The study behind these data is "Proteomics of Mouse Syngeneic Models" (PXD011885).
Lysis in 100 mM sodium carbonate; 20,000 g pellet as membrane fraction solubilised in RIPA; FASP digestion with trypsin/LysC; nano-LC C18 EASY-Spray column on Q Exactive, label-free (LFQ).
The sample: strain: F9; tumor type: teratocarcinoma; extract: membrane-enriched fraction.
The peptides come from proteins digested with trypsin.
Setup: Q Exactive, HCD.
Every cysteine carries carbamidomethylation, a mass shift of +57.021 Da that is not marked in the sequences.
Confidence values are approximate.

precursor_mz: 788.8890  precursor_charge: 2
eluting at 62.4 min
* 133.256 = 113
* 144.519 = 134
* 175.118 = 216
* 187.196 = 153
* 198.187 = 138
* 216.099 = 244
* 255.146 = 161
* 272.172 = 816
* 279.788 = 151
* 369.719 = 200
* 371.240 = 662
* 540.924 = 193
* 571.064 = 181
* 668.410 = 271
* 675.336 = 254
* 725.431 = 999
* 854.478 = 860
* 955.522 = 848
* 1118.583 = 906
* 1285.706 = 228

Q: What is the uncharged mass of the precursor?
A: In daltons, 1575.763, from (m/z − 1.00728) × 2.

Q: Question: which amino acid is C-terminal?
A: Arginine, R.

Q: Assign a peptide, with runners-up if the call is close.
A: NTNEYTEGPTVVPR
Match confidence: confident, 99%
Runners-up: none close

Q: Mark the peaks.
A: y1 = 175.118; y2 = 272.172; y3 = 371.240; y6 = 668.410; y7 = 725.431; y8 = 854.478; y9 = 955.522; y10 = 1118.583; b2 = 216.099; y2-NH3 = 255.146

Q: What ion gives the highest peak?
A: m/z 725.431 corresponds to y7, i.e. the last 7 residues (GPTVVPR), charge 1+.

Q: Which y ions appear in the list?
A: y1, y2, y3, y6, y7, y8, y9 and y10.

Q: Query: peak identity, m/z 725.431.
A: The annotation at m/z 725.431 is y7, which stands for the last 7 residues (GPTVVPR), charge 1+.